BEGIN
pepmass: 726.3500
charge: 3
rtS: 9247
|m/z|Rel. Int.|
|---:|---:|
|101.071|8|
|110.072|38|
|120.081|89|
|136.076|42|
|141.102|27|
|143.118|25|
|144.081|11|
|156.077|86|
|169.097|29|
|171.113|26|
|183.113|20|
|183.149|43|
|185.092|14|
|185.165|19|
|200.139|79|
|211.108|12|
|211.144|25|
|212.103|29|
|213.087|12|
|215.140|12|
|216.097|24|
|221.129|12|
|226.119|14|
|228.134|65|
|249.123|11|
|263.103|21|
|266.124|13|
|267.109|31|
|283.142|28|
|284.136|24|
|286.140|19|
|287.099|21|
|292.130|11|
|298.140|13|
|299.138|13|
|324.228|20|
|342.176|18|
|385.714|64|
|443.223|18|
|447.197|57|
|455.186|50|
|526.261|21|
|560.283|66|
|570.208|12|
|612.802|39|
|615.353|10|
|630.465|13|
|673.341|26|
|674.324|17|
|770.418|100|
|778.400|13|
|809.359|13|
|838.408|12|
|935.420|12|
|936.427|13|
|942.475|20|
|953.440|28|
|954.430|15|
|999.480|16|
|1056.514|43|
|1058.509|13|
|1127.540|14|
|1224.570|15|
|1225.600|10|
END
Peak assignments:
156.077,y_1 +H
284.136,y_2 +Q
447.197,y_3 +Y
560.283,y_4 +L
770.418,y_6 +PI
385.714,y_6^2
942.475,y_8 +GD
999.480,y_9 +G
1056.514,y_10 +G
1127.540,y_11 +A
612.802,y_12^2 +P
228.134,b_2 +NL
342.176,b_3 +N
443.223,b_4 +T
838.408,b_7 +TFF
953.440,b_8 +D
266.124,y_2-18
267.109,y_2-17
211.108,b_2-17
526.261,b_5-18
673.341,b_6-18
674.324,b_6-17
935.420,b_8-18
200.139,a_2
141.102,int PA-28
169.097,int PA
183.149,int PI-28
185.092,int DP-28
211.144,int PI
213.087,int DP
216.097,int NT
221.129,int TF-28
226.119,int PAG
249.123,int TF
263.103,int FD
283.142,int PAGG
287.099,int GGGD
292.130,int YQ
324.228,int PIL
455.186,int PAGGGD
615.353,int PILYQ
101.071,immonium Q
110.072,immonium H
120.081,immonium F
136.076,immonium Y
936.427,b_8-18 isotope
Best hit: NLNTTFFDPAGGGDPILYQH (secure)
Calculated monoisotopic mass: 2176.0225 Da | Precursor mass error: +2.6 ppm | From protein: Cytochrome c oxidase subunit 1 (MT-CO1, P00395) | Location: 214-233 | Protein's organism: Homo sapiens | Precursor neutral mass: 2176.028 Da | Stretches of unproven order: N1-L2, T5-F7, G13-D14, P15-I16

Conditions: Species sampled: Homo sapiens. The experiment used HCD for fragmentation.